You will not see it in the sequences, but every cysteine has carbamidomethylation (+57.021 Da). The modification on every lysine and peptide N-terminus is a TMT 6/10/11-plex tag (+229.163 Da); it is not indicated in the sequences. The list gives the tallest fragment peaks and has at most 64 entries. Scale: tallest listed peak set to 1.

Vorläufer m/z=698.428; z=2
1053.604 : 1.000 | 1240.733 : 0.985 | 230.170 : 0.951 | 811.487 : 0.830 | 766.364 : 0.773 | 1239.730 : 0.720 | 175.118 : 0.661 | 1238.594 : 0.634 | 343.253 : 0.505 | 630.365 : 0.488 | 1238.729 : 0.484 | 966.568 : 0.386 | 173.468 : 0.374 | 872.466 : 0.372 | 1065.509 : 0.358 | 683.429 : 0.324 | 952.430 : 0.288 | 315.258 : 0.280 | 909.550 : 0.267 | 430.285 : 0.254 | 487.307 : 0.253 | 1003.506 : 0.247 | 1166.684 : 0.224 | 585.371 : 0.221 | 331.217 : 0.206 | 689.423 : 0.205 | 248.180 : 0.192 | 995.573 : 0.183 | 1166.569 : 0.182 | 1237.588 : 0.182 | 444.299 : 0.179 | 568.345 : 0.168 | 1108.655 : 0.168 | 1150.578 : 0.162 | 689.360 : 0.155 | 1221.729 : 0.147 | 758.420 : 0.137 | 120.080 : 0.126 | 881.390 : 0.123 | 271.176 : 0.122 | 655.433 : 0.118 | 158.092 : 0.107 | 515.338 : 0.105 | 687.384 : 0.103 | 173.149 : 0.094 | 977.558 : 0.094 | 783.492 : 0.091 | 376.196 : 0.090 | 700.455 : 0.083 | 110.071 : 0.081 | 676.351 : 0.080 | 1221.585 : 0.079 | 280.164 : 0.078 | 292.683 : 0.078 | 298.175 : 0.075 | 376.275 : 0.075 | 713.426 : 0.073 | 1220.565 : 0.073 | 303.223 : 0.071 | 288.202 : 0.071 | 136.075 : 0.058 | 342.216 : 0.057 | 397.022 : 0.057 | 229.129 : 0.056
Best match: LSGPVQPSLLR
Confidence: 99%
Modifications: only the fixed ones | Calculated mass: 1394.8448 Da | Intensity explained: 46% | From protein: Gamma-butyrobetaine hydroxylase-like protein (CTHT_0019990, G0S378) | Residues: 454-464
Fragment annotation: {"158.09": "y1-NH3", "175.12": "y1", "230.17": "whole tag", "271.18": "y2-NH3", "280.16": "PSL-H2O internal", "288.20": "y2", "298.18": "PSL internal", "315.26": "a1", "343.25": "b1", "430.29": "b2", "487.31": "b3", "568.35": "y5-NH3", "585.37": "y5", "655.43": "a5", "683.43": "b5", "689.42": "parent-H2O++", "713.43": "y6", "783.49": "a6", "811.49": "b6", "909.55": "y8", "966.57": "y9", "977.56": "b8-H2O", "995.57": "b8", "1053.60": "y10", "1108.66": "b9", "1221.73": "b10"}

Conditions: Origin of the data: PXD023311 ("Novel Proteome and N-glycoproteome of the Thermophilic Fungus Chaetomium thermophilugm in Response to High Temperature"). The sample analysed here came from Thermochaetoides thermophila. The study asks how the thermophilic fungus Chaetomium thermophilum adapts to high temperature. Mycelia grown for 3 days at the minimum, optimum and maximum growth temperatures (30, 50 and 55 °C) were compared by TMT-labelled quantitative proteomics and HILIC-enriched N-glycoproteomics. Conditions of this sample: strain: CGMCC 3.17990; material: mycelium; medium: CCM medium; time: 3 days growth; temperature: 30, 50 and 55 °C mixed in one TMT set; fraction: 13. The proteins had been digested by trypsin. The mass spectrometer used was Q Exactive Plus, with HCD as the fragmentation method.